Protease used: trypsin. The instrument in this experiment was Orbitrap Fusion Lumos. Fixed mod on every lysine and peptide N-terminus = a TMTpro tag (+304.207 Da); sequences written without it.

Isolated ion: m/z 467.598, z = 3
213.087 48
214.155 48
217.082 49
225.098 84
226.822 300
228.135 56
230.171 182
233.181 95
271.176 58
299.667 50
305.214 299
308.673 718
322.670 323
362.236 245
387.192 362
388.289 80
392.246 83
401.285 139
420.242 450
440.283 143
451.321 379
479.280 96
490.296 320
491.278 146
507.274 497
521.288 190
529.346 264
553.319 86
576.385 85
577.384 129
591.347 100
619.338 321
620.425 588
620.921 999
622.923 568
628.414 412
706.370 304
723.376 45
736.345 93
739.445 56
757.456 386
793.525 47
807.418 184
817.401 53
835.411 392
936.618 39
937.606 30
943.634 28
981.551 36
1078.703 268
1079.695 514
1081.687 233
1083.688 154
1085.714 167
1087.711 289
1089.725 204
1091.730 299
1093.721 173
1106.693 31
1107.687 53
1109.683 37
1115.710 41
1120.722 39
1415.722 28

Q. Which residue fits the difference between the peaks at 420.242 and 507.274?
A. The residue mass of serine (S) is 87.032, which matches the gap of 87.032.

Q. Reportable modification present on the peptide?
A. None to report.

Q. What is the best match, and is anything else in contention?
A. DSHEVQLIR (high, 99%)

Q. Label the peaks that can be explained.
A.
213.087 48 unknown
214.155 48 unknown
217.082 49 unknown
225.098 84 unknown
226.822 300 unknown
228.135 56 unknown
230.171 182 unknown
233.181 95 unknown
271.176 58 y2-NH3
299.667 50 unknown
305.214 299 whole tag
308.673 718 unknown
322.670 323 b3²⁺
362.236 245 unknown
387.192 362 b4²⁺
388.289 80 unknown
392.246 83 a1
401.285 139 y3
420.242 450 b1
440.283 143 unknown
451.321 379 unknown
479.280 96 a2
490.296 320 unknown
491.278 146 y8²⁺
507.274 497 b2
521.288 190 unknown
529.346 264 y4
553.319 86 unknown
576.385 85 unknown
577.384 129 unknown
591.347 100 unknown
619.338 321 unknown
620.425 588 unknown
620.921 999 unknown
622.923 568 unknown
628.414 412 y5
706.370 304 unknown
723.376 45 unknown
736.345 93 unknown
739.445 56 y6-H2O
757.456 386 y6
793.525 47 unknown
807.418 184 unknown
817.401 53 unknown
835.411 392 unknown
936.618 39 unknown
937.606 30 unknown
943.634 28 unknown
981.551 36 y8
1078.703 268 unknown
1079.695 514 unknown
1081.687 233 unknown
1083.688 154 unknown
1085.714 167 unknown
1087.711 289 unknown
1089.725 204 unknown
1091.730 299 unknown
1093.721 173 unknown
1106.693 31 unknown
1107.687 53 unknown
1109.683 37 unknown
1115.710 41 unknown
1120.722 39 unknown
1415.722 28 unknown

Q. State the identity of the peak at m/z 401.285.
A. The peak at m/z 401.285 comes from y3, that is, the last 3 residues (LIR), charge 1+.